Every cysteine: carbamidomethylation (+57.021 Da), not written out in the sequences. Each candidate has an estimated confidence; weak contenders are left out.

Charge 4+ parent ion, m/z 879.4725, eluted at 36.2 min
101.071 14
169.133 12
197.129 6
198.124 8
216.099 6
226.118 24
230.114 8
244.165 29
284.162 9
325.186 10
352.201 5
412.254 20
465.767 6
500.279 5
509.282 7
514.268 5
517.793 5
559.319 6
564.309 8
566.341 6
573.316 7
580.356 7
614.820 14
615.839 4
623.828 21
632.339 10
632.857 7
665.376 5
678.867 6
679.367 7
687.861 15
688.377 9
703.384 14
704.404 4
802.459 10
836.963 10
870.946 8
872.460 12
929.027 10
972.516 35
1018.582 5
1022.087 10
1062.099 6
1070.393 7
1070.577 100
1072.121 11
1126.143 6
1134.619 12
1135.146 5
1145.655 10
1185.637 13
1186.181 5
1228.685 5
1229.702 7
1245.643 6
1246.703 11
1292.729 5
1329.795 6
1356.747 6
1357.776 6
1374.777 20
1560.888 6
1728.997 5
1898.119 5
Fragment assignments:
- y22^2, 1070.577
- y20^2, 972.516
- y2, 244.165
- b2, 226.118
- b11^2, 623.828
- y4, 412.254
- b12^2, 687.861
- imm Q, 101.071
- b6, 703.384
- b11-H2O^2, 614.820
- y18^2, 872.460
- PV-CO internal, 169.133
- y23^2, 1134.619
- b7, 802.459
- b3, 325.186
- PVS internal, 284.162
- a2, 198.124
- QT internal, 230.114
- b10-H2O^2, 564.309
- b12-H2O^2 isotope, 679.367
- b10^2, 573.316
- y6, 580.356
- b9^2, 509.282
- b8^2, 465.767
- b12-H2O^2, 678.867
- b5, 566.341
- PV internal, 197.129
- QS internal, 216.099
- y14^2, 665.376
- b9-H2O^2, 500.279
- b6^2, 352.201
What it could be:
* PQVQLHVQSQTQPVSLANTQPRGPPASSPAPAPK selected as M+1, probability 90%
Modifications: none
Explained intensity: 65%

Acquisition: Origin (species): Homo sapiens. The enzyme used for digestion was trypsin. Fragmentation: HCD.